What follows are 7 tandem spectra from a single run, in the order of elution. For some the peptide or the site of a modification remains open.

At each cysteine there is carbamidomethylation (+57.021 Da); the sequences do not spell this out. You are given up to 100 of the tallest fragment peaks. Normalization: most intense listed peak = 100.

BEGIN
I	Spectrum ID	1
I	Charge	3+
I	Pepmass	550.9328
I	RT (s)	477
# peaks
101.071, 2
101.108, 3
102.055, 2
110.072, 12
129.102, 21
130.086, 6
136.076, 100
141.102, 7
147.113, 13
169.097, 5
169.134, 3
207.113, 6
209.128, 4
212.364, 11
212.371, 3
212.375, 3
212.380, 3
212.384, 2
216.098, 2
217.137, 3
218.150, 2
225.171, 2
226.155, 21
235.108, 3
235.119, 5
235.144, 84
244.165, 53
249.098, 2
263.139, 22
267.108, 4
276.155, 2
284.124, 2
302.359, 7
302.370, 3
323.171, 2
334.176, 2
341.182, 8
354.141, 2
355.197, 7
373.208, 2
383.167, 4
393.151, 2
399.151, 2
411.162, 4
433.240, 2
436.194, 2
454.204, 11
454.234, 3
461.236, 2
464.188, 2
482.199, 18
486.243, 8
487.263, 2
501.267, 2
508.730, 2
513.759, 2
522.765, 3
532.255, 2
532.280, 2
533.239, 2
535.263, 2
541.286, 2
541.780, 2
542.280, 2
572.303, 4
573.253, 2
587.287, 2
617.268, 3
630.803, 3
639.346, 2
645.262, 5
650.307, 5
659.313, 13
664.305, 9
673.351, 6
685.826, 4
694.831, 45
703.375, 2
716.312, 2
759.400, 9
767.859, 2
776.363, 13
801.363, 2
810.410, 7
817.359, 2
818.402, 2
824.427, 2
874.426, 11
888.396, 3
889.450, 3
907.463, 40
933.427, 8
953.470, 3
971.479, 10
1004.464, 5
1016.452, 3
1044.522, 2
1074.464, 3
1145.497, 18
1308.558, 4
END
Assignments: {"147.113": "y1 +K", "244.165": "y2 +P", "373.208": "y3 +Q(deam)", "501.267": "y4 +Q", "572.303": "y5 +A", "673.351": "y6 +T", "810.410": "y7 +H", "907.463": "y8 +P", "454.234": "y8++", "1044.522": "y9 +H", "522.765": "y9++", "587.287": "y10++ +E", "630.803": "y11++ +S", "659.313": "y12++ +G", "694.831": "y13++ +A", "776.363": "y14++ +Y", "263.139": "b2 +VY", "334.176": "b3 +A", "129.102": "y1-H2O", "130.086": "y1-NH3", "226.155": "y2-H2O", "355.197": "y3-H2O", "889.450": "y8-H2O", "513.759": "y9-H2O++", "650.307": "y12-H2O++", "685.826": "y13-H2O++", "235.144": "a2", "207.113": "internal YA-CO", "216.098": "internal AGS", "235.108": "internal YA", "235.119": "internal HP", "249.098": "internal EH-H2O", "267.108": "internal EH", "354.141": "internal SEH", "411.162": "internal GSEH", "535.263": "internal PHTAQ", "664.305": "internal PHTAQQ(deam)", "101.071": "Imm-Q", "101.108": "Imm-K", "102.055": "Imm-E", "110.072": "Imm-H", "136.076": "Imm-Y"}
Peptide candidates:
* VYAGSEHPHTAQQ(deam)PK	good
Mods: deamidation on Q13 | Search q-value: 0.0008 | Species: Legionella pneumophila | Measured neutral mass: 1649.777 Da

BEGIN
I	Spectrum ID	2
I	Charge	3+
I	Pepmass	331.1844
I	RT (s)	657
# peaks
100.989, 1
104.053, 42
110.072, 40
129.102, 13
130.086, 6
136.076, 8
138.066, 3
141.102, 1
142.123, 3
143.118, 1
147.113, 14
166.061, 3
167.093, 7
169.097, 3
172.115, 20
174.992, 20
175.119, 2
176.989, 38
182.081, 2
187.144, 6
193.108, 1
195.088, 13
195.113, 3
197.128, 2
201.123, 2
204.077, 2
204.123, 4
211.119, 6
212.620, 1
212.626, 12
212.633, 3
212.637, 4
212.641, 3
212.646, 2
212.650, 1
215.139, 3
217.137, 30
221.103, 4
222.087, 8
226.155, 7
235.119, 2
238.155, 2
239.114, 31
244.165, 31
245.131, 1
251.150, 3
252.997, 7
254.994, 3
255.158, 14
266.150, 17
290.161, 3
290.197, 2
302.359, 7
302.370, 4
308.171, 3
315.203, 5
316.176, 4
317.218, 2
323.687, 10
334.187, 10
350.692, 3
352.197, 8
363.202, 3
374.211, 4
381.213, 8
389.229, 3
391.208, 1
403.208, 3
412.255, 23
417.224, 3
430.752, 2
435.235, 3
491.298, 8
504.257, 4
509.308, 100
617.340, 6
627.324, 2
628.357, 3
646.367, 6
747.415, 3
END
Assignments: {"147.113": "y1 +K", "244.165": "y2 +P", "315.203": "y3 +A", "412.255": "y4 +P", "509.308": "y5 +P", "255.158": "y5++", "646.367": "y6 +H", "323.687": "y6++", "747.415": "y7 +T", "374.211": "y7++", "430.752": "y8++ +I", "245.131": "b2 +MI", "129.102": "y1-H2O", "130.086": "y1-NH3", "226.155": "y2-H2O", "217.137": "a2", "141.102": "internal PA-CO", "169.097": "internal PA", "187.144": "internal IT-CO", "195.113": "internal PP", "197.128": "internal IT-H2O", "211.119": "internal TH-CO", "215.139": "internal IT", "221.103": "internal TH-H2O", "235.119": "internal HP", "239.114": "internal TH", "266.150": "internal PPA", "334.187": "internal ITH-H2O", "352.197": "internal ITH", "363.202": "internal PPAP", "403.208": "internal HPPA", "104.053": "Imm-M", "110.072": "Imm-H"}
Peptide candidates:
* MITHPPAPK	firm
Mods: none | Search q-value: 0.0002 | Measured neutral mass: 990.531 Da

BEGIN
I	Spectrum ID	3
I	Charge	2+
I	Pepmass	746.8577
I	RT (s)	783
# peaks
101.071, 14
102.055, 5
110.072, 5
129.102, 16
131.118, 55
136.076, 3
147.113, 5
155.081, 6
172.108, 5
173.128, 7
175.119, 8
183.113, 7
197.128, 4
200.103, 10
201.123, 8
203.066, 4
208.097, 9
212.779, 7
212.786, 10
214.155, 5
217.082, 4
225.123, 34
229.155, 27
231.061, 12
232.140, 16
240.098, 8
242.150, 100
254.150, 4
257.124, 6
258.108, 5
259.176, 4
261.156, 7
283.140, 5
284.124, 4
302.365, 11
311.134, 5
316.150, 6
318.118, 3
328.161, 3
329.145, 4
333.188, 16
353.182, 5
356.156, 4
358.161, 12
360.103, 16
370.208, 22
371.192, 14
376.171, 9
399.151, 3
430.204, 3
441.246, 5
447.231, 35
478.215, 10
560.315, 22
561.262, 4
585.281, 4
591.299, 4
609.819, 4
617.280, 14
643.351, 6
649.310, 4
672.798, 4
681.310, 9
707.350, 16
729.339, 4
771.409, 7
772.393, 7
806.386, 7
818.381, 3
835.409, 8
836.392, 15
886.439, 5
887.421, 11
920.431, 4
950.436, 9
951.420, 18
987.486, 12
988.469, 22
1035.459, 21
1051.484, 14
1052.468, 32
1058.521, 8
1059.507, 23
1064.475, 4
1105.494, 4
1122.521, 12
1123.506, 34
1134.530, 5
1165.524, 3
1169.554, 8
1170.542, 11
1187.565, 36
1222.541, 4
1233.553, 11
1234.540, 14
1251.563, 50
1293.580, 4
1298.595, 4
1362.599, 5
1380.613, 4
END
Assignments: {"175.119": "y1 +R", "232.140": "y2 +G", "333.188": "y3 +T", "447.231": "y4 +N", "560.315": "y5 +I", "707.350": "y6 +M(ox)", "836.392": "y7 +Q(deam)", "951.420": "y8 +D", "1052.468": "y9 +T", "1123.506": "y10 +A", "1251.563": "y11 +Q", "242.150": "b2 +LQ", "370.208": "b3 +Q", "441.246": "b4 +A", "430.204": "y4-NH3", "643.351": "y6-CH4SO", "772.393": "y7-CH4SO", "818.381": "y7-H2O", "887.421": "y8-CH4SO", "988.469": "y9-CH4SO", "1059.507": "y10-CH4SO", "1105.494": "y10-H2O", "1187.565": "y11-CH4SO", "1233.553": "y11-H2O", "1234.540": "y11-NH3", "617.280": "y11-H2O++", "1362.599": "y12-NH3", "681.310": "y12-H2O++", "225.123": "b2-NH3", "353.182": "b3-NH3", "214.155": "a2", "172.108": "internal QA-CO", "200.103": "internal QA", "217.082": "internal TD", "257.124": "internal QQ", "328.161": "internal QQA", "101.071": "Imm-Q"}
Peptide candidates:
* LQQATDQ(deam)M(ox)INTGR	firm
Mods: deamidation on Q7 and oxidation on M8 | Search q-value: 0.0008 | Measured neutral mass: 1491.701 Da

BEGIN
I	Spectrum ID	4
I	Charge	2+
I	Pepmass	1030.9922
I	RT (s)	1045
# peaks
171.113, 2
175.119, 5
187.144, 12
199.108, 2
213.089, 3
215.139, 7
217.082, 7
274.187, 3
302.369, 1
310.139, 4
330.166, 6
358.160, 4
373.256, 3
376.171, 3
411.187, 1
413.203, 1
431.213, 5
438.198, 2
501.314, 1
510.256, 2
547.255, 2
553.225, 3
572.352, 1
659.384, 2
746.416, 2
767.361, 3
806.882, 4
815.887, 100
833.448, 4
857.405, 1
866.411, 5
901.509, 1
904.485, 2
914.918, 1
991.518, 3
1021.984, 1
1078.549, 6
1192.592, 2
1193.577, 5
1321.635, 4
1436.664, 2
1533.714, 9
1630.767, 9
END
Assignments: {"175.119": "y1 +R", "274.187": "y2 +V", "373.256": "y3 +V", "501.314": "y4 +Q", "572.352": "y5 +A", "659.384": "y6 +S", "746.416": "y7 +S", "833.448": "y8 +S", "904.485": "y9 +A", "991.518": "y10 +S", "1078.549": "y11 +S", "1193.577": "y12 +N(deam)", "1321.635": "y13 +Q", "1436.664": "y14 +D", "1533.714": "y15 +P", "767.361": "y15++", "1630.767": "y16 +P", "815.887": "y16++", "866.411": "y17++ +T", "215.139": "b2 +TI", "330.166": "b3 +D", "431.213": "b4 +T", "806.882": "y16-H2O++", "857.405": "y17-H2O++", "914.918": "y18-H2O++", "413.203": "b4-H2O", "510.256": "b5-H2O", "187.144": "a2", "1021.984": "prec-H2O++", "171.113": "internal TP-CO", "199.108": "internal TP", "213.089": "internal PD", "217.082": "internal DT", "310.139": "internal PPD", "411.187": "internal DTPP", "438.198": "internal PPDQ", "553.225": "internal PPDQN(deam)"}
Peptide candidates:
* TIDTPPDQN(deam)SSASSSAQVVR	tentative
* TIDTPPDQ(deam)NSSASSSAQVVR	tentative
These differ only in where the modification sits.
Measured neutral mass: 2059.970 Da

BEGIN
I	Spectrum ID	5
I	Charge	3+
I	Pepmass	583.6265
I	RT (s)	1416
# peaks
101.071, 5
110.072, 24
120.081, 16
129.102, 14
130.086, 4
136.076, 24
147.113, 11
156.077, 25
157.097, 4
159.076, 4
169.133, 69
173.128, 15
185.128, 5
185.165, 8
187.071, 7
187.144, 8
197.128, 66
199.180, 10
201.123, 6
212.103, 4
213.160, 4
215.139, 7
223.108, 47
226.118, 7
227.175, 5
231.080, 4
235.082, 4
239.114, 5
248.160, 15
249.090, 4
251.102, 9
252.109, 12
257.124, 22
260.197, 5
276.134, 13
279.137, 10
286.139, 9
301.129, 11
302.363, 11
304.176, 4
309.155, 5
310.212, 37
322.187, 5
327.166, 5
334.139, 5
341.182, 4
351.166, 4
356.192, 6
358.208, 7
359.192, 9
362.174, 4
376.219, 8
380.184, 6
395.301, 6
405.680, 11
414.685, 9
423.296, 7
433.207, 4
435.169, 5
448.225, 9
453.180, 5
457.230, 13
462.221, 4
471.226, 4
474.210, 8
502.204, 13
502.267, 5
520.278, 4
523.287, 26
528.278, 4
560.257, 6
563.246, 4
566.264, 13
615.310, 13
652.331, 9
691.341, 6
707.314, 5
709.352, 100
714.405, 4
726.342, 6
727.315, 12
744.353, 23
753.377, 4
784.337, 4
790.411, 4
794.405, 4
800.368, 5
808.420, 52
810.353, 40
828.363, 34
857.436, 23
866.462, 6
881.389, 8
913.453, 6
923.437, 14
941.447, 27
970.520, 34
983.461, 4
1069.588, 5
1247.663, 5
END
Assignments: {"147.113": "y1 +K", "248.160": "y2 +T", "376.219": "y3 +Q", "523.287": "y4 +F", "652.331": "y5 +E", "709.352": "y6 +G", "808.420": "y7 +V", "1247.663": "y11", "251.102": "b2 +SY", "502.204": "b4 +NH", "727.315": "b6 +PQ", "828.363": "b7 +T", "414.685": "b7++", "941.447": "b8 +L", "471.226": "b8++", "129.102": "y1-H2O", "130.086": "y1-NH3", "358.208": "y3-H2O", "359.192": "y3-NH3", "691.341": "y6-H2O", "790.411": "y7-H2O", "810.353": "b7-H2O", "405.680": "b7-H2O++", "923.437": "b8-H2O", "462.221": "b8-H2O++", "223.108": "a2", "474.210": "a4", "800.368": "a7", "913.453": "a8", "157.097": "internal VG", "159.076": "internal GE-CO", "185.165": "internal LV-CO", "187.071": "internal GE", "187.144": "internal TL-CO", "197.128": "internal TL-H2O", "213.160": "internal LV", "215.139": "internal TL", "226.118": "internal PQ", "252.109": "internal NH", "276.134": "internal FQ", "286.139": "internal VGE", "309.155": "internal PQT-H2O", "327.166": "internal PQT", "334.139": "internal GEF", "433.207": "internal VGEF", "101.071": "Imm-Q", "110.072": "Imm-H", "120.081": "Imm-F", "136.076": "Imm-Y"}
Peptide candidates:
* SYNHPQTLVGEFQTK	firm
Mods: none | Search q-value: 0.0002 | Species: Legionella pneumophila | Measured neutral mass: 1747.858 Da

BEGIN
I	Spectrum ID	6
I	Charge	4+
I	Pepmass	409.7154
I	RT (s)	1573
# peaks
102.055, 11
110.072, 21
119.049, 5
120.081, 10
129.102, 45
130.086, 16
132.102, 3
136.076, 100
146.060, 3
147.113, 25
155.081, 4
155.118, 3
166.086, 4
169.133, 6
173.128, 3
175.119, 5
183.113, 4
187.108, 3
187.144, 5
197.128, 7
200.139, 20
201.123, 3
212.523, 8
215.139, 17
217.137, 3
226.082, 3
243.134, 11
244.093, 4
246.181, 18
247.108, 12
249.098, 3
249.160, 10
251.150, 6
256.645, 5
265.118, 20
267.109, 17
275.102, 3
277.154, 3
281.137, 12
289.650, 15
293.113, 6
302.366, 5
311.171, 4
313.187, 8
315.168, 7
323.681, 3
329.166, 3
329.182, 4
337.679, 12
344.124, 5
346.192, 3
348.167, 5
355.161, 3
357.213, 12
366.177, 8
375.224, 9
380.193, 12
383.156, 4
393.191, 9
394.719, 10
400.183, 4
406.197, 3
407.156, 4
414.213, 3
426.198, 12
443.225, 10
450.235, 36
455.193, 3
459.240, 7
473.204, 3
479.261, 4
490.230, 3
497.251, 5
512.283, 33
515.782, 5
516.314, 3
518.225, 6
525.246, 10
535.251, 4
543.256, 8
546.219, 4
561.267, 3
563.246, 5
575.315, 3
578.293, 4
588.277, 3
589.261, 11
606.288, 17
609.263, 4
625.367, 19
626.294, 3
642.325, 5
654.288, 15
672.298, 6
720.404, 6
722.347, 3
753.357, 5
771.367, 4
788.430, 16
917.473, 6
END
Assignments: {"147.113": "y1 +K", "246.181": "y2 +V", "375.224": "y3 +E", "512.283": "y4 +H", "256.645": "y4++", "625.367": "y5 +L", "313.187": "y5++", "788.430": "y6 +Y", "394.719": "y6++", "917.473": "y7 +E", "459.240": "y7++", "515.782": "y8++ +L", "200.139": "b2 +AK", "329.182": "b3 +E", "443.225": "b4 +N", "606.288": "b5 +Y", "497.251": "b12+++", "129.102": "y1-H2O", "130.086": "y1-NH3", "357.213": "y3-H2O", "450.235": "y7-H2O++", "183.113": "b2-NH3", "311.171": "b3-H2O", "426.198": "b4-NH3", "588.277": "b5-H2O", "589.261": "b5-NH3", "578.293": "a5", "215.139": "internal LE-CO", "226.082": "internal EN-H2O", "243.134": "internal LE", "244.093": "internal EN", "249.098": "internal HE-H2O", "249.160": "internal YL-CO", "251.150": "internal LH", "265.118": "internal EY-CO", "267.109": "internal HE", "275.102": "internal EY-H2O", "277.154": "internal YL", "293.113": "internal EY", "348.167": "internal HEV-H2O", "366.177": "internal HEV", "380.193": "internal LHE", "406.197": "internal YLE", "407.156": "internal ENY", "414.213": "internal YLH", "479.261": "internal LHEV", "535.251": "internal KENY", "543.256": "internal EYLH", "102.055": "Imm-E", "110.072": "Imm-H", "136.076": "Imm-Y"}
Peptide candidates:
* AKENYLEYLHEVK	firm
Mods: none | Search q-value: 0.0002 | Measured neutral mass: 1634.832 Da

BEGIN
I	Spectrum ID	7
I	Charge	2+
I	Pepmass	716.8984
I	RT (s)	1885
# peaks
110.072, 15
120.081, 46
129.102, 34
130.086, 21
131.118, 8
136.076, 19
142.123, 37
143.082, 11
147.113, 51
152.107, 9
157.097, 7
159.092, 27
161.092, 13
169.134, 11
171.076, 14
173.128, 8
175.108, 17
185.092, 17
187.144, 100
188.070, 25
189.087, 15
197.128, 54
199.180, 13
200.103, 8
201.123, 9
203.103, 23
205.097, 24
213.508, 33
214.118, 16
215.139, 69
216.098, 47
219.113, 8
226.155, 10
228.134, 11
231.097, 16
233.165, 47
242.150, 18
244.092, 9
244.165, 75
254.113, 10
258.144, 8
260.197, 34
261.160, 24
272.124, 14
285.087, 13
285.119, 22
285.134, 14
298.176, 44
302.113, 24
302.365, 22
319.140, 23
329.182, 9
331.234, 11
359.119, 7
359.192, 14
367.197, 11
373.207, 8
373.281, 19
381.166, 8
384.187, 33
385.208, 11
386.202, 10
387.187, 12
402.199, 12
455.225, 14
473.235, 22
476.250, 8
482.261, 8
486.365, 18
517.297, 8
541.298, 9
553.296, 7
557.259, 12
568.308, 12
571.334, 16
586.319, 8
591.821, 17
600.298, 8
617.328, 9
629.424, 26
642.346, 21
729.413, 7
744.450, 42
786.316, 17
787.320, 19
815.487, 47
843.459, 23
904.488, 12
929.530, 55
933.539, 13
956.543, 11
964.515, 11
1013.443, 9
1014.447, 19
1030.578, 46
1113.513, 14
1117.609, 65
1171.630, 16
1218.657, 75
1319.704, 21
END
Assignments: {"147.113": "y1 +K", "260.197": "y2 +L", "373.281": "y3 +L", "486.365": "y4 +L", "629.424": "y5 +E(me)", "744.450": "y6 +D", "815.487": "y7 +A", "929.530": "y8 +N", "1030.578": "y9 +T", "1117.609": "y10 +S", "1218.657": "y11 +T", "1319.704": "y12 +T", "215.139": "b2 +IT", "129.102": "y1-H2O", "130.086": "y1-NH3", "197.128": "b2-H2O", "298.176": "b3-H2O", "385.208": "b4-H2O", "600.298": "b6-H2O", "187.144": "a2"}
Peptide candidates:
* ITTSTNADE(me)LLLK	good
Mods: methylation on E9 | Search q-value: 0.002 | Species: Legionella pneumophila | Measured neutral mass: 1431.782 Da

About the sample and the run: Sample source (organism): Legionella pneumophila. The digesting enzyme was trypsin. Mass spectrometer: Q Exactive. Fragmentation method: HCD.